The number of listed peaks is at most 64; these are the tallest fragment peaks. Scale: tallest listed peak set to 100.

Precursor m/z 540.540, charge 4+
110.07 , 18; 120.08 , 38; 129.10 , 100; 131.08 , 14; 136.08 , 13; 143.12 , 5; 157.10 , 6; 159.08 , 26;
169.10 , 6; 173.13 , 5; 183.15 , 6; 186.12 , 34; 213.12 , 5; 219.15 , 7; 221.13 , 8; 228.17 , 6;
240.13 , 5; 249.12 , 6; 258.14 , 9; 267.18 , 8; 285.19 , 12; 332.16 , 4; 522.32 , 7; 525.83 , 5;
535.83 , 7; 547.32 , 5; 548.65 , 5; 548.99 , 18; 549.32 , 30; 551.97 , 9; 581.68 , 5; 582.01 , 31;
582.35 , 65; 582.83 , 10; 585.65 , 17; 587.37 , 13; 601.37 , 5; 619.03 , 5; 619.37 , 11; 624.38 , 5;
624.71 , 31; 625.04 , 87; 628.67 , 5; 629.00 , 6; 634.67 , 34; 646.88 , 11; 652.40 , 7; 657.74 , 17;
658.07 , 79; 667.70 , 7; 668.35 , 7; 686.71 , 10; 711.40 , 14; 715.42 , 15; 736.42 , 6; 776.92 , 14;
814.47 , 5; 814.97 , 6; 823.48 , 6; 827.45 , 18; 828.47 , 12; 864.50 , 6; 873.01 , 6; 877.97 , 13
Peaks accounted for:
  110.07 imm(H)
  120.08 imm(F)
  131.08 a2
  159.08 b2
  240.13 b3-H2O
  258.14 b3
  547.32 y11²⁺
  551.97 y16³⁺
  582.83 y12²⁺
  585.65 y17³⁺
  587.37 y6
  634.67 y18³⁺
  646.88 y13²⁺
  667.70 y19³⁺
  686.71 y20³⁺
  711.40 y14²⁺
  715.42 y7
  776.92 y15²⁺
  827.45 y16²⁺
  877.97 y17²⁺
Ranked matches:
- TGVFTTMEKAGAHLQGGAKRV (99%)
Intensity explained: 30% | Cleavages seen: 12 of 20 | From protein: Glyceraldehyde-3-phosphate dehydrogenase (GAPDH, P04406) | Position in protein: 99-119 | Organism: Homo sapiens | Neutral mass: 2158.131 Da | Residues whose order the peaks leave open: G11-L14, G16-V21

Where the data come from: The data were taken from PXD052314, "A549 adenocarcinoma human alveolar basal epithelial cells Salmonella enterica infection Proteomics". Organisms in this study: Escherichia coli and Homo sapiens. Sample conditions: strain: A549; material: cells. Digestion protocol: none (no protease). Acquisition details: instrument Orbitrap Exploris 480, fragmentation HCD.